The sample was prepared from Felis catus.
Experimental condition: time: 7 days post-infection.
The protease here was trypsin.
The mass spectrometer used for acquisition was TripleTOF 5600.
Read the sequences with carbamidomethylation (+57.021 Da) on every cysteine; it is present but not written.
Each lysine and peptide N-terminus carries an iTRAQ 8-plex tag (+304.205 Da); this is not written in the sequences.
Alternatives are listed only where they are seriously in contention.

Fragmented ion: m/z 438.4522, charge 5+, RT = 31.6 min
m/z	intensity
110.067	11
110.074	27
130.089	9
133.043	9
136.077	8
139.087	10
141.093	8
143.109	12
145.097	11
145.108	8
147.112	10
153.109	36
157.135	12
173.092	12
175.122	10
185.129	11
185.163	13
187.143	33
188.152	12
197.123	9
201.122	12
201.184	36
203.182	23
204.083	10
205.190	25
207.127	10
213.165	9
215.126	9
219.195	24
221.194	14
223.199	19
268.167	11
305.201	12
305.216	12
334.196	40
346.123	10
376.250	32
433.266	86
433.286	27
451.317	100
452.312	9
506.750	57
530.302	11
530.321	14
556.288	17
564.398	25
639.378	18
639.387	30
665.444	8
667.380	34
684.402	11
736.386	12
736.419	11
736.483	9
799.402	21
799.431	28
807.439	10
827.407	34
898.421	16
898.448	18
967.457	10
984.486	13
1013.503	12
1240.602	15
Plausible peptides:
* AGPHCANVEVIATLK (confidence 99%)
Formula: C82[13C]14H162N26[15N]2O27S; Precursor error: -2.2 ppm; Explained intensity: 48%; Bond coverage: 13 of 14; Protein match: C-X-C motif chemokine (PPBP, A0ABI7X6W7); Position in protein: 72-86; Observed mass: 2187.225 Da; Residues whose order the peaks leave open: V10-I11
Peak labels: 451.317 y1; 564.398 y2; 665.444 y3; 736.483 y4; 376.250 b1; 433.266 b2; 530.321 b3; 667.380 b4; 334.196 b4²⁺; 827.407 b5; 898.448 b6; 506.750 b7²⁺; 556.288 b8²⁺; 1240.602 b9; 639.387 a4; 145.097 int AT-CO; 173.092 int AT; 185.129 int IA; 110.074 H immonium; 133.043 C(cam) immonium